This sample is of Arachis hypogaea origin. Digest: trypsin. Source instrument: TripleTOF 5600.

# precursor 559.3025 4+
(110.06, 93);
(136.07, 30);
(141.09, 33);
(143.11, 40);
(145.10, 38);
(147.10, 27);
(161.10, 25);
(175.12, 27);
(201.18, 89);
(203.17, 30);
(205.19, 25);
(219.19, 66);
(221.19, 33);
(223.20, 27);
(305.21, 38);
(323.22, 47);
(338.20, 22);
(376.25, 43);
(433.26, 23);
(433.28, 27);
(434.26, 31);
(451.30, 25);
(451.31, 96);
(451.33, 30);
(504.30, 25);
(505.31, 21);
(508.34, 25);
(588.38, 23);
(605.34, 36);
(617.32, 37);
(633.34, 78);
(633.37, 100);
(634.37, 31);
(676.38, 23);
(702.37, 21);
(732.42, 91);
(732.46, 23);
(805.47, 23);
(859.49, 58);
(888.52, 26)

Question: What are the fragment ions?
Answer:
451.31 y1
732.42 b5
633.34 b4
859.49 y5
376.25 b1
617.32 y9^2
888.52 b7
588.38 y2
702.37 y11^2

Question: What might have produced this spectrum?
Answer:
  (+304.21)-AGAEVVGISGDDPSSHK(+304.21): 99%

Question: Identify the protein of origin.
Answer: Peroxiredoxin Q, chloroplastic (Ahy_B04g068891, A0A444ZAX2), residues 126 to 142 (shared; other genes: 1).